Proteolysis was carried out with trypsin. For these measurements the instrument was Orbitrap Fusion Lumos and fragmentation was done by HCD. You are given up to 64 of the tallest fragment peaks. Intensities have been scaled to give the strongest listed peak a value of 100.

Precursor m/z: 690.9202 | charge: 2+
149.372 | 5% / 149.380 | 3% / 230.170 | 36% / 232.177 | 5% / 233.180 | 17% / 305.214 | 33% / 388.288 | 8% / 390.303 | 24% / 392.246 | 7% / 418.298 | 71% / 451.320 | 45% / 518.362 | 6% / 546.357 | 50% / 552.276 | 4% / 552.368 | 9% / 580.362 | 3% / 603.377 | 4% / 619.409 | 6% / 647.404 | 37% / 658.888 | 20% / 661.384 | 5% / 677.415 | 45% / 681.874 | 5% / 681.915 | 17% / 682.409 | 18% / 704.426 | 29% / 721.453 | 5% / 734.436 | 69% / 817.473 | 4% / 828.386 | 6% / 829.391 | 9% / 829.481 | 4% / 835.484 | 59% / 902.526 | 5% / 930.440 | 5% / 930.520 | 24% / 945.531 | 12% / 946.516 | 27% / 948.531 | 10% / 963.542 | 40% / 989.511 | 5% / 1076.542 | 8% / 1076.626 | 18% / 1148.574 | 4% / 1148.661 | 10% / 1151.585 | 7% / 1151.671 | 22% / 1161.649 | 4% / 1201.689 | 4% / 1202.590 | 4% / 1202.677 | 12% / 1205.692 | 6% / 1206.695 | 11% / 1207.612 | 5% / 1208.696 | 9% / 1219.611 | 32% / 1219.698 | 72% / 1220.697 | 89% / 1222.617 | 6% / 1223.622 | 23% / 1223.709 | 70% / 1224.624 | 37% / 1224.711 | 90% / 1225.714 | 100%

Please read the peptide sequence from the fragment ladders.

Neutral mass 1379.826 Da (precursor m/z 690.9202, 2+).

y series, read from the C-terminus, beginning at water plus a proton (19.018):
y1 451.320: +432.302 = K(+304.21)
y2 580.362: +129.042 = E
y3 677.415: +97.053 = P
y4 734.436: +57.021 = G
y5 835.484: +101.048 = T
y6 963.542: +128.058 = Q
Spacing between the final y ion and MH+: 417.29 = L/I with the terminal +304.21

b ladder, starting at 1.007 for a proton, read from the N-terminus:
b1 418.298: +417.291 = L/I with the terminal +304.21
b2 546.357: +128.059 = Q
b3 647.404: +101.047 = T
b4 704.426: +57.022 = G
b6 930.520: +226.094 = maybe E + P; order not shown
What is left from the last b ion to MH+ less water: 432.30 = K(+304.21)

The matched sequence, [+304.2071]-LQTGPEK[+304.2071], has a theoretical mass of 1379.827 Da. The mass differences alone cannot distinguish L from I.

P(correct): 99%
Labelled peaks:
305.214 → whole tag
390.303 → a1
418.298 → b1
451.320 → y1
518.362 → a2
546.357 → b2
580.362 → y2
619.409 → a3
647.404 → b3
677.415 → y3
681.915 → precursor-18^2
682.409 → precursor-17^2
704.426 → b4
734.436 → y4
817.473 → y5-18
835.484 → y5
902.526 → a6
930.520 → b6
945.531 → y6-18
946.516 → y6-17
963.542 → y6